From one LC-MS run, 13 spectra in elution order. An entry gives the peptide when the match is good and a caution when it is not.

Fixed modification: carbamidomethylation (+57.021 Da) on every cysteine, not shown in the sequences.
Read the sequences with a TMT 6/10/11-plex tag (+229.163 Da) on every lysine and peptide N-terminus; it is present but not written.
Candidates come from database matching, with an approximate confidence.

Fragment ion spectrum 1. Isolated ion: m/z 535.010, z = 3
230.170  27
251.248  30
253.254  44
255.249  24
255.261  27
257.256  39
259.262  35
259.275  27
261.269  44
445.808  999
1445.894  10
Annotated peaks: 230.170 = whole tag
ID: KLQAEAQK
Confidence: 0.60
Also possible: something else (prob. 0.40)

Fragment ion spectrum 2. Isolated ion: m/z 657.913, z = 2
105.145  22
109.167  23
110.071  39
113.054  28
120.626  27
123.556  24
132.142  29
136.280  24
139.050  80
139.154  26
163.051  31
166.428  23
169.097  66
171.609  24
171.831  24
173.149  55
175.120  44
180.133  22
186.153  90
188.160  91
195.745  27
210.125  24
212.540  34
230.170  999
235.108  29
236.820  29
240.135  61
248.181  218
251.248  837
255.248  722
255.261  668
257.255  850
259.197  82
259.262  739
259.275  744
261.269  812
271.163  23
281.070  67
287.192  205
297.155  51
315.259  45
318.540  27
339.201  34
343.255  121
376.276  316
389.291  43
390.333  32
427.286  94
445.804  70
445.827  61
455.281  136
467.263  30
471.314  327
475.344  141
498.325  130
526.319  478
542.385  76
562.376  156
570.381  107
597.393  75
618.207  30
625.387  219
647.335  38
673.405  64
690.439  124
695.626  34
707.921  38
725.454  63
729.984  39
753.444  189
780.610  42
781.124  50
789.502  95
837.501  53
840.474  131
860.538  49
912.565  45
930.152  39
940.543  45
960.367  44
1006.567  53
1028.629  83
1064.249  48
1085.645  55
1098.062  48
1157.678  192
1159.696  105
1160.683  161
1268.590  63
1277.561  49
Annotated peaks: 230.170 = whole tag | 526.319 = b(4) | 376.276 = y(1) | 625.387 = b(5) | 287.192 = b(1) | 753.444 = b(6) | 562.376 = y(3) | 475.344 = y(2) | 455.281 = b(3) | 840.474 = b(7) | 498.325 = a(4) | 690.439 = y(4) | 789.502 = y(5) | 427.286 = a(3) | 1028.629 = y(8) | 259.197 = a(1) | 597.393 = a(5) | 673.405 = y(4)-NH3 | 725.454 = a(6) | 240.135 = int(PAA) | 860.538 = y(6) | 339.201 = int(PAAV) | 467.263 = int(PAAVQ)
ID: GPAAVQSVK
Confidence: 0.99
Also possible: none found
PTMs: only the fixed ones; From protein: protein-tyrosine-phosphatase (MGAL_10B018555, A0A8B6EA96)

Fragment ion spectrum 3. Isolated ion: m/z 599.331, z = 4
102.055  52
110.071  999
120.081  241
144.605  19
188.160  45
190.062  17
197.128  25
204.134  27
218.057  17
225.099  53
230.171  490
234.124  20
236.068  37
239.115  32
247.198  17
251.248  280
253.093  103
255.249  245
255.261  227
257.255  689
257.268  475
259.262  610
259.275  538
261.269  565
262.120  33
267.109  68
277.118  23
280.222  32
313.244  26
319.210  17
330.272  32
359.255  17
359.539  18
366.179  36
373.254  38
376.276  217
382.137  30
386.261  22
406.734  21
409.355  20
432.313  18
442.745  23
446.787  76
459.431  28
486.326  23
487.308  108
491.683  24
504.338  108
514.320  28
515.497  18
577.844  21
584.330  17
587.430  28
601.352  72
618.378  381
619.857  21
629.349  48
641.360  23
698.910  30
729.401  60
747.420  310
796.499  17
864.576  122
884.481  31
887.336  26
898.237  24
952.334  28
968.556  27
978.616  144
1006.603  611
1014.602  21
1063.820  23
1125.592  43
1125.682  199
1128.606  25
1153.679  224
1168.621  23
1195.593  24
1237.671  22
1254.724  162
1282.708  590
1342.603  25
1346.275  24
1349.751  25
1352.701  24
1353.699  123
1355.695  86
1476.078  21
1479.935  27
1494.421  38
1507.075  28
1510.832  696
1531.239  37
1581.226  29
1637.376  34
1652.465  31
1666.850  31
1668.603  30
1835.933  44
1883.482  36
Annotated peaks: 110.071 = imm H | 1510.832 = b(9) | 1006.603 = b(5) | 230.171 = whole tag | 618.378 = y(3) | 747.420 = y(4) | 120.081 = imm F | 1153.679 = b(6) | 376.276 = y(1) | 1125.682 = a(6) | 978.616 = a(5) | 504.338 = y(2) | 487.308 = y(2)-NH3 | 253.093 = int(DH) | 446.787 = b(4) 2+ | 601.352 = y(3)-NH3 | 267.109 = int(HE) | 225.099 = int(DH-CO) | 102.055 = imm E | 373.254 = b(3) 2+ | 366.179 = int(IDH) | 262.120 = int(FN) | 239.115 = int(HE-CO) | 884.481 = y(5) | 382.137 = int(DHE) | 587.430 = b(1) | 442.745 = y(5) 2+ | 277.118 = int(FE) | 486.326 = y(2)-H2O | 234.124 = int(FN-CO)
ID: KTGFNFEIDHENQK
Confidence: 0.99
Also possible: none found
PTMs: only the fixed ones; From protein: Vitellogenin domain-containing protein (MGAL_10B068583, A0A8B6DJL7)

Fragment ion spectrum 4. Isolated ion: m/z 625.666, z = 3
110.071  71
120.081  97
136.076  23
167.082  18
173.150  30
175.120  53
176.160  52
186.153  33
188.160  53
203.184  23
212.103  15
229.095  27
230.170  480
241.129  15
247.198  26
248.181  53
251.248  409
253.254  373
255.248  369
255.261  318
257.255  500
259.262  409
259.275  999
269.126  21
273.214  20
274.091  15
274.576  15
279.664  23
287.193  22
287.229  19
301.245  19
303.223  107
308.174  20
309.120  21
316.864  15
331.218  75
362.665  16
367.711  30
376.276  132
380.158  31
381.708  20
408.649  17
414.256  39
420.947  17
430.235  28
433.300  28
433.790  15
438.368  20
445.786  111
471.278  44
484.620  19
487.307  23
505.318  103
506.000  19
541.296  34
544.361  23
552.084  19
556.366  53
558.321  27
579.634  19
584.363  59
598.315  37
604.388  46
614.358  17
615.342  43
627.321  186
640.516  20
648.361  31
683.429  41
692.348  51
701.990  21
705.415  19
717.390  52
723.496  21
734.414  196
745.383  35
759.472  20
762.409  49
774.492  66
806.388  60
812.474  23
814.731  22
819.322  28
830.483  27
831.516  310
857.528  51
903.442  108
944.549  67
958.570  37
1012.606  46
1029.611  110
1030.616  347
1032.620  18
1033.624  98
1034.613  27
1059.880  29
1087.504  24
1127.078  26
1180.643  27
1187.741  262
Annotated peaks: 230.170 = whole tag | 734.414 = a(5) | 903.442 = y(8) | 120.081 = imm F | 806.388 = y(7) | 175.120 = y(1) | 692.348 = y(6) | 762.409 = b(5) | 615.342 = b(4) | 598.315 = b(4)-NH3 | 745.383 = b(5)-NH3 | 541.296 = b(3)-NH3 | 430.235 = b(6) 2+ | 558.321 = b(3) | 279.664 = b(3) 2+ | 308.174 = b(4) 2+ | 381.708 = b(5) 2+
ID: RGDGFPLPNGGFQQR
Confidence: 0.90
Also possible: none found
PTMs: only the fixed ones

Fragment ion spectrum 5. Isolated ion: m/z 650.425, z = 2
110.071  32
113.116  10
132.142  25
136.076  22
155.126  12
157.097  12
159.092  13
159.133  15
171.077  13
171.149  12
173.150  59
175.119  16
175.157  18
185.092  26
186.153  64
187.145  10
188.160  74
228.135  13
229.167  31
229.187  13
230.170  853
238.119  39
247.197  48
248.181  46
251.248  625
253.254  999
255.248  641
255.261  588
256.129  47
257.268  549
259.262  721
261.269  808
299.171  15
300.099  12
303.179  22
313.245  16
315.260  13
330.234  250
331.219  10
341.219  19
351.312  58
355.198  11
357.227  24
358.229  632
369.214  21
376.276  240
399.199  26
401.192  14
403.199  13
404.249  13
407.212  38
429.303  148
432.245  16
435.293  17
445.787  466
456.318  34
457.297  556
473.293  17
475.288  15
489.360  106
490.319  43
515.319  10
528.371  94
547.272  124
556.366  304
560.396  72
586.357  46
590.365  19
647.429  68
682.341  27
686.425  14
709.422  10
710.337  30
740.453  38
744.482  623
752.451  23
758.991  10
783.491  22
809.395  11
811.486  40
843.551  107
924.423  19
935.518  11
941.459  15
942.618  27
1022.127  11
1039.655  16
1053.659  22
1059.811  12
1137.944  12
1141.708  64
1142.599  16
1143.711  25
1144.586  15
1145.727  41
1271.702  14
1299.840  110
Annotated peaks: 230.170 = whole tag | 358.229 = b(1) | 744.482 = y(5) | 457.297 = b(2) | 556.366 = b(3) | 330.234 = a(1) | 376.276 = y(1) | 429.303 = a(2) | 1299.840 = precursor | 843.551 = y(6) | 489.360 = y(2) | 528.371 = a(3) | 560.396 = y(3) | 647.429 = y(4) | 256.129 = int(PSA) | 811.486 = b(6) | 238.119 = int(PSA-H2O) | 740.453 = b(5) | 942.618 = y(7) | 783.491 = a(6) | 369.214 = int(PSAL) | 355.198 = int(VPSA)
ID: QVVPSALK
Confidence: 0.99
Also possible: none found
PTMs: only the fixed ones; From protein: Large ribosomal subunit protein uL13 (MGAL_10B071448, A0A8B6G7J5)

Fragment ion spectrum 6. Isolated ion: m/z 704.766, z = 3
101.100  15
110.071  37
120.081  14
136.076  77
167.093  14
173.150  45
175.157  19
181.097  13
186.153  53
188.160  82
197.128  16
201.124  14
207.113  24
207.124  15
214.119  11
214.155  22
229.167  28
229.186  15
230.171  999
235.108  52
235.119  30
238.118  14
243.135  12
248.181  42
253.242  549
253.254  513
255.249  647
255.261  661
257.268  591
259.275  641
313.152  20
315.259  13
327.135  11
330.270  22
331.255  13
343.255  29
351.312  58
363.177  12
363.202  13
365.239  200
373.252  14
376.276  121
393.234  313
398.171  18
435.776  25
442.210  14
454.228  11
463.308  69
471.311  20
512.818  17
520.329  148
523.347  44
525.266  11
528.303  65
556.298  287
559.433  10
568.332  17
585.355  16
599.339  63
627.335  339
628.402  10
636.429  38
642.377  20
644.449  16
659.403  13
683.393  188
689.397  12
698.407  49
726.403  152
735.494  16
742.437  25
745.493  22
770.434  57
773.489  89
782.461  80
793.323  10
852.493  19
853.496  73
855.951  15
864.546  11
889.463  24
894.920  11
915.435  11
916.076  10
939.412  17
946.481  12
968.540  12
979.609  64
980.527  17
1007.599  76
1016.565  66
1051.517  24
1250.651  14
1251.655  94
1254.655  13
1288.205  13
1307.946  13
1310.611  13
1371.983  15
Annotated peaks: 230.171 = whole tag | 726.403 = y(10)-NH3 2+ | 376.276 = y(1) | 773.489 = b(3) | 1007.599 = b(5) | 979.609 = a(5) | 523.347 = y(2) | 636.429 = y(3) | 110.071 = imm H | 435.776 = b(4) 2+ | 745.493 = a(3) | 568.332 = b(6) 2+ | 644.449 = b(2) | 735.494 = y(4) | 120.081 = imm F | 689.397 = b(8) 2+ | 864.546 = y(5) | 559.433 = a(1)
ID: KGEPHQIEVIFK
Confidence: 0.90
Also possible: none found
PTMs: only the fixed ones; From protein: Vitellogenin domain-containing protein (MGAL_10B060088, A0A8B6F476)
Apparently also in the isolation window: YYAVYGSK, 2+, precursor 704.90. Ions: 463.308 = y(2) | 520.329 = y(3) | 556.298 = b(2) | 627.335 = b(3) | 683.393 = y(4) | 782.461 = y(5) | 853.496 = y(6) | 889.463 = b(5) | 946.481 = b(6) | 1016.565 = y(7)

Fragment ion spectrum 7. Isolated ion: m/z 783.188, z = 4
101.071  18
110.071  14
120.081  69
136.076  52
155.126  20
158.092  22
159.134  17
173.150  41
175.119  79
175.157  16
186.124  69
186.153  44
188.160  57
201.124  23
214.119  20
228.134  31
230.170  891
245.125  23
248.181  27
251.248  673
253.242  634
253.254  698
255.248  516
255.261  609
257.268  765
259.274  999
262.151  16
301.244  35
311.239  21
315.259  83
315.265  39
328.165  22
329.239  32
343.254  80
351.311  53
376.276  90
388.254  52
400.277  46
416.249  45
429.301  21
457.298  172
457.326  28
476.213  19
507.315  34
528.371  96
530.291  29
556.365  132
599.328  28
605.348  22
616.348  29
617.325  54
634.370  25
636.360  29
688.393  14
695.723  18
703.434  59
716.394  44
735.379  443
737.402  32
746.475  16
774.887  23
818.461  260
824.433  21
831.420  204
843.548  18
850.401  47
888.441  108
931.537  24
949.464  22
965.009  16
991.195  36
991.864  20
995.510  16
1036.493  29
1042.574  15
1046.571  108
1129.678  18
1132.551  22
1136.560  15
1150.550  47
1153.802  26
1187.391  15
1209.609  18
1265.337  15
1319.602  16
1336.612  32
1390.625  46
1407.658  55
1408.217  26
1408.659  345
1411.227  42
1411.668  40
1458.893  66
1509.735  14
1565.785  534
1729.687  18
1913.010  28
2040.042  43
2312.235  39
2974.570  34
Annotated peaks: 230.170 = whole tag | 818.461 = b(5) | 457.298 = b(2) | 556.365 = b(3) | 1046.571 = b(7) | 528.371 = a(3) | 376.276 = y(1) | 315.259 = a(1) | 343.254 = b(1) | 120.081 = imm F | 703.434 = b(4) | 507.315 = y(2) | 737.402 = y(4) | 636.360 = y(3) | 931.537 = b(6) | 824.433 = y(5) | 429.301 = a(2) | 101.071 = imm Q | 1042.574 = y(12) 2+
ID: LNVFDIDQNSEKSKSTEMK
Confidence: 0.90
Also possible: none found
PTMs: only the fixed ones; From protein: ZP domain-containing protein (MGAL_10B052630, A0A8B6FDI6)

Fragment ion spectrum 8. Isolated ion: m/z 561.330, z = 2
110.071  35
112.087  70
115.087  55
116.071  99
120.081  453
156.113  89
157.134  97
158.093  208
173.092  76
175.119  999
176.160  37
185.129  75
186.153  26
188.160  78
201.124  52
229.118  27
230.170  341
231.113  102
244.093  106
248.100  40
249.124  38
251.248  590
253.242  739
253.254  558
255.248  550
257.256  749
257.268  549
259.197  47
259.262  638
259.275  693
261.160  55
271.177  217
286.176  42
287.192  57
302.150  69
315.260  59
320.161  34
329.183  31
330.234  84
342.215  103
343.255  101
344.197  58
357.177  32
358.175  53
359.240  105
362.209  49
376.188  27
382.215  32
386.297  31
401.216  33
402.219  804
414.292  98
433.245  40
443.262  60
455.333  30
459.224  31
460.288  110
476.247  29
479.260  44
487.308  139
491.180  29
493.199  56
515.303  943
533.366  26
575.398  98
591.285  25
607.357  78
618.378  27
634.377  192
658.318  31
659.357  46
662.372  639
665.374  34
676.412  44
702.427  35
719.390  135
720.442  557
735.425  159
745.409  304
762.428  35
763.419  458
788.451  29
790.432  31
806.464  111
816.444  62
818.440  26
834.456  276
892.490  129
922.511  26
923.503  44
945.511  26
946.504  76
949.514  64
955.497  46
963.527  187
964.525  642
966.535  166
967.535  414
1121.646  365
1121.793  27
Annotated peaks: 175.119 = y(1) | 515.303 = b(3) | 402.219 = b(2) | 662.372 = b(4) | 720.442 = y(6) | 763.419 = b(5) | 120.081 = imm F | 1121.646 = precursor | 230.170 = whole tag | 745.409 = b(5)-H2O | 834.456 = b(6) | 271.177 = y(2)-NH3 | 158.093 = y(1)-NH3 | 634.377 = a(4) | 735.425 = a(5) | 487.308 = a(3) | 806.464 = a(6) | 460.288 = y(4) | 359.240 = y(3) | 342.215 = y(3)-NH3 | 607.357 = y(5) | 112.087 = imm R-NH3 | 302.150 = int(FTA-H2O) | 816.444 = b(6)-H2O | 443.262 = y(4)-NH3 | 344.197 = int(LFT-H2O) | 287.192 = b(1) | 362.209 = int(LFT) | 259.197 = a(1) | 286.176 = int(TAL) | 433.245 = int(LFTA) | 702.427 = y(6)-H2O | 320.161 = int(FTA) | 376.188 = int(DLF) | 818.440 = y(7)-NH3
ID: GDLFTALR
Confidence: 0.99
Also possible: none found
PTMs: only the fixed ones; From protein: Saposin (MGAL_10B011361, A0A8B6D0W8)

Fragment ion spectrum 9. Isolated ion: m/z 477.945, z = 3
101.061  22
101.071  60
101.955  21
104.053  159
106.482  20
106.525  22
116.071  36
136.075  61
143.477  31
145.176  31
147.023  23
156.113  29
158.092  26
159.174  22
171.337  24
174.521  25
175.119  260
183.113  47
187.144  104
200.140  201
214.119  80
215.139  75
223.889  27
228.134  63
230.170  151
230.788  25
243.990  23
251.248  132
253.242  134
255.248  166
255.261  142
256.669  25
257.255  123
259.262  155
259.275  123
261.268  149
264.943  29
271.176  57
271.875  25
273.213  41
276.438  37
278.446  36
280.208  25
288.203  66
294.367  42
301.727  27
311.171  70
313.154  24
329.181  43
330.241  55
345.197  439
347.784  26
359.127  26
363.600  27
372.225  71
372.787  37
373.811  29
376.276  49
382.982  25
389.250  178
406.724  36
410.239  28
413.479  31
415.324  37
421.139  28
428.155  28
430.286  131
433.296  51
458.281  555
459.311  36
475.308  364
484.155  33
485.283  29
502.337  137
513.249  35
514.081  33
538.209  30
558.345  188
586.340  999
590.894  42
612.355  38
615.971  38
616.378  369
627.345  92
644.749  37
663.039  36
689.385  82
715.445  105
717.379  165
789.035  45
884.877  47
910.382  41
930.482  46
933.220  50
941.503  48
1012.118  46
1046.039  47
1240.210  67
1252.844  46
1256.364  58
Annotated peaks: 586.340 = b(3) | 458.281 = b(2) | 345.197 = b(1) | 616.378 = y(5) | 175.119 = y(1) | 200.140 = int(NI-CO) | 558.345 = a(3) | 389.250 = y(3) | 717.379 = b(4) | 104.053 = imm M | 230.170 = whole tag | 502.337 = y(4) | 430.286 = a(2) | 715.445 = y(6) | 187.144 = int(IT-CO) | 689.385 = a(4) | 214.119 = int(VN) | 215.139 = int(IT) | 372.225 = y(3)-NH3 | 311.171 = int(NIT-H2O) | 288.203 = y(2) | 228.134 = int(NI) | 101.071 = imm Q | 271.176 = y(2)-NH3 | 930.482 = b(6) | 329.181 = int(NIT) | 158.092 = y(1)-NH3
ID: DLQMVNITLR
Confidence: 0.99
Also possible: none found
PTMs: only the fixed ones; From protein: Prohibitin (MGAL_10B003470, A0A8B6BJW5)

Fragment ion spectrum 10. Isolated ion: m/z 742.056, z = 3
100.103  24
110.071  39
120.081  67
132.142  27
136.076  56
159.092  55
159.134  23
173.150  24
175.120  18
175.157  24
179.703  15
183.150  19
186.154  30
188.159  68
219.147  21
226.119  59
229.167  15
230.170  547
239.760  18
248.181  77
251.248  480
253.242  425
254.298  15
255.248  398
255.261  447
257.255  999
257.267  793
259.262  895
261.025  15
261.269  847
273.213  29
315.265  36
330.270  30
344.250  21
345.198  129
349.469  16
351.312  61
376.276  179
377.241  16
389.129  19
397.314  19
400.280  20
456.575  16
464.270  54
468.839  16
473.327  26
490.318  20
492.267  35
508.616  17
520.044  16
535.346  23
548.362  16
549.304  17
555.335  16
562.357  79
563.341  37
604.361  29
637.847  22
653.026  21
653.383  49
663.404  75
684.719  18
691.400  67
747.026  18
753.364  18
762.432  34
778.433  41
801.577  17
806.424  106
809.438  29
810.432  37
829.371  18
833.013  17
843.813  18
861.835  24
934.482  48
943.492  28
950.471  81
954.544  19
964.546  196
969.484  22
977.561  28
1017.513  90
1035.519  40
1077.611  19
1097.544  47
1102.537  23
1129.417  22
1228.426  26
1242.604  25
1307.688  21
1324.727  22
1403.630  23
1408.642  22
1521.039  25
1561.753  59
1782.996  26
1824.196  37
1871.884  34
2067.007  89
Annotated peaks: 230.170 = whole tag | 964.546 = b(4) | 376.276 = y(1) | 345.198 = b(1) | 950.471 = y(6) | 562.357 = y(2) | 663.404 = y(3) | 120.081 = imm F | 1561.753 = b(9) | 136.076 = imm Y | 159.092 = imm W | 464.270 = a(2) | 1097.544 = y(7) | 778.433 = y(4) | 492.267 = b(2) | 1242.604 = y(8)-H2O | 637.847 = b(6) 2+
ID: DFKDYFGDDTWK
Confidence: 0.90
Also possible: none found
PTMs: only the fixed ones; From protein: VWFD domain-containing protein (MGAL_10B075027, A0A8B6DL53)
Apparently also in the isolation window: FSVQADGTVIPQVYNK, 3+, precursor 742.08. Ions: 490.318 = y(2) | 563.341 = b(3) | 653.383 = y(3) | 691.400 = b(4) | 762.432 = b(5) | 934.482 = b(7) | 977.561 = y(6)

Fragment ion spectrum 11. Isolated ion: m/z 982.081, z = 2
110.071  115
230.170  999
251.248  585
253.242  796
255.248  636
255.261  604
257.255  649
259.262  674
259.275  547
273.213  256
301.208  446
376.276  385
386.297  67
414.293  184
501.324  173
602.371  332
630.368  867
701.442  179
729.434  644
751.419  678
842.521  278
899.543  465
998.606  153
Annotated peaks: 230.170 = whole tag | 630.368 = b(4) | 751.419 = y(4) | 729.434 = b(5) | 899.543 = b(7) | 301.208 = b(1) | 376.276 = y(1) | 602.371 = a(4) | 842.521 = b(6) | 273.213 = a(1) | 414.293 = b(2) | 701.442 = a(5) | 501.324 = b(3) | 998.606 = b(8) | 386.297 = a(2)
ID: ALSEVIGVTLPYDK
Confidence: 0.99
Also possible: none found
PTMs: only the fixed ones; From protein: NADH-ubiquinone oxidoreductase 75 kDa subunit, mitochondrial (MGAL_10B061494, A0A8B6H6W6)

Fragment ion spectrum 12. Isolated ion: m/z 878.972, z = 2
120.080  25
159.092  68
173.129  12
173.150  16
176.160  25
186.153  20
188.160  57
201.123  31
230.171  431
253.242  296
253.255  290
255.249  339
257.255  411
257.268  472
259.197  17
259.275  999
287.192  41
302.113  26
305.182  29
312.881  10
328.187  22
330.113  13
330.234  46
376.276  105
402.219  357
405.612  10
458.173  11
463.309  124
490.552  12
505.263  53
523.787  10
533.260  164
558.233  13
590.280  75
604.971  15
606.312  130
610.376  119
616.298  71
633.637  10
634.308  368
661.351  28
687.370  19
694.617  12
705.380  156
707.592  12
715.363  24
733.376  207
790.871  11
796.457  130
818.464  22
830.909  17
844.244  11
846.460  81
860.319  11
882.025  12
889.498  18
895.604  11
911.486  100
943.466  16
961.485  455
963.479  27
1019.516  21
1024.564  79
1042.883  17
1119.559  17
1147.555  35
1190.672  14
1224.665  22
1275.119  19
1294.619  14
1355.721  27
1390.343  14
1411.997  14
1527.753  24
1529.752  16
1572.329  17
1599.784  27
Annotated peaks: 961.485 = b(7) | 230.171 = whole tag | 796.457 = y(4) | 463.309 = y(2) | 610.376 = y(3) | 376.276 = y(1) | 911.486 = y(5) | 846.460 = b(6) | 159.092 = imm W | 287.192 = b(1) | 120.080 = imm F | 818.464 = a(6) | 259.197 = a(1)
ID: GEIAVM[Oxidation]DWFSK
Confidence: 0.99
Also possible: none found
PTMs: oxidation on M6; From protein: Granulins domain-containing protein (MGAL_10B088499, A0A8B6H4V6)

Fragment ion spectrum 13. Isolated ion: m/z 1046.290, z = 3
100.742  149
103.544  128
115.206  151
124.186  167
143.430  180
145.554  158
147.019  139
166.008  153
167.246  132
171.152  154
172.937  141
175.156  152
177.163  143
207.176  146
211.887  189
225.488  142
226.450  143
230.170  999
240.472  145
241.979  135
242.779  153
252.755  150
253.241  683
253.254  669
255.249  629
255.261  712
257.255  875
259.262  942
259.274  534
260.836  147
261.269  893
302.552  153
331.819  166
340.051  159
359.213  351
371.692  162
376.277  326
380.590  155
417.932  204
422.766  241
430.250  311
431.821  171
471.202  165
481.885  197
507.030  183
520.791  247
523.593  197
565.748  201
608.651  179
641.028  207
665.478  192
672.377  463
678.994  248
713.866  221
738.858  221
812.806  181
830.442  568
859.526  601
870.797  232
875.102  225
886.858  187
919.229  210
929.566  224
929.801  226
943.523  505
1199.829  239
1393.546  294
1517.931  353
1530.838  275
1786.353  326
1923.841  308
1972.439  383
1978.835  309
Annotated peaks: 230.170 = whole tag | 859.526 = y(5) | 830.442 = b(6) | 943.523 = b(7) | 672.377 = b(4) | 359.213 = b(1) | 376.277 = y(1) | 430.250 = b(2)
ID: EALETGIPELLKPLESVPCLLK
Confidence: 0.90
Also possible: none found
PTMs: only the fixed ones; From protein: Protein OS-9 (MGAL_10B063916, A0A8B6FSS6)

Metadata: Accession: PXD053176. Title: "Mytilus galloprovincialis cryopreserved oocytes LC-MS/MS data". The sample was obtained from Mytilus galloprovincialis. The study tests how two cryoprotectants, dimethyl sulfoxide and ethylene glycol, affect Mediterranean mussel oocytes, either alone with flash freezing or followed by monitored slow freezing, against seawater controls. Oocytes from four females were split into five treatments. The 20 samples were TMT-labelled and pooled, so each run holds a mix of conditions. Sample conditions: material: oocytes; multiplexed conditions: seawater control, DMSO 1.5 M, ethylene glycol 1.5 M, each cryoprotectant with flash freezing or monitored slow freezing; fraction: 6. Digestion of the proteins employed trypsin. Instrument: LTQ Orbitrap Elite.